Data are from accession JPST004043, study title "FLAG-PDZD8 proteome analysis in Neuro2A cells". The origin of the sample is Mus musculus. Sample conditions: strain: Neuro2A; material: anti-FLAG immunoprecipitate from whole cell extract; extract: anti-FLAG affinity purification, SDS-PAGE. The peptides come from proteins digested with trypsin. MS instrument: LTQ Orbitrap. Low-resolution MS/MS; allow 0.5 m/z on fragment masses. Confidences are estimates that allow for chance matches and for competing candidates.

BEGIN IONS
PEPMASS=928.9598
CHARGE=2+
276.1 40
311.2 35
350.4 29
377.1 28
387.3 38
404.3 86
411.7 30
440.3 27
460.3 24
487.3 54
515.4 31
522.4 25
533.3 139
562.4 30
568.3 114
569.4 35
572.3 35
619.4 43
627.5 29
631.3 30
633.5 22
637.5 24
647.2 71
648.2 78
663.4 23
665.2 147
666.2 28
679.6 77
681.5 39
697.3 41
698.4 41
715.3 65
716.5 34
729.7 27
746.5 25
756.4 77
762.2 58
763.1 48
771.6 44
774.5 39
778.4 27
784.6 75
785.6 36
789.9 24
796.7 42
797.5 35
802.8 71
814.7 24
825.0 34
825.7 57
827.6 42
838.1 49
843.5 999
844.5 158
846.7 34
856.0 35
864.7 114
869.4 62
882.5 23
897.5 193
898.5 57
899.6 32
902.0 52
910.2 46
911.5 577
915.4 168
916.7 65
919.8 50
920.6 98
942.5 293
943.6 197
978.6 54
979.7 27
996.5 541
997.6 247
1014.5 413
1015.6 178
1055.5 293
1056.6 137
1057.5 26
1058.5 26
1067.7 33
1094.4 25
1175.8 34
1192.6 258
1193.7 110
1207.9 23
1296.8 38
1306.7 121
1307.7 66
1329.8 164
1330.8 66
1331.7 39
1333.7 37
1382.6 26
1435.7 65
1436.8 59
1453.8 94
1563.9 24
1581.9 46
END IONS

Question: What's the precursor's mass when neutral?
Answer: 1855.905 Da, calculated as (m/z − 1.00728) × 2.

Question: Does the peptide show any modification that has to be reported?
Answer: No, nothing to report.

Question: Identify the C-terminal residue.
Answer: Lysine, written K.

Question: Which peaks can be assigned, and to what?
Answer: y2 276.1, y3 404.3, y4 533.3, y6 746.5, y7 843.5, y8 942.5, y9 1055.5, y10 1192.6, y11 1329.8, y15^2 864.7, b6 665.2, b8 915.4, b9 1014.5, b13 1453.8, b14 1581.9, y3-NH3 387.3, y4-H2O 515.4, b8-H2O 897.5, b9-H2O 996.5, b12-H2O 1306.7, b13-H2O 1435.7, b6 M+1 666.2, y7 M+1 844.5, b8-H2O M+1 898.5, y8 M+1 943.6, b9-H2O M+1 997.6, b9 M+1 1015.6, y9 M+1 1056.6, y10 M+1 1193.7, y11 M+1 1330.8

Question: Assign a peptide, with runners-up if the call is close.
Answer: EGEPDHHIVPNVEKEK (0.99)

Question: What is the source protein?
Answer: PDZ domain-containing protein 8 (Pdzd8, B9EJ80), residues 791 to 806.

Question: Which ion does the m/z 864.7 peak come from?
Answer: That peak, m/z 864.7, is y15^2: the last 15 residues (GEPDHHIVPNVEKEK), charge 2+.

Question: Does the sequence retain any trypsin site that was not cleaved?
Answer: The missed-cleavage count is 1, with no cut after K14.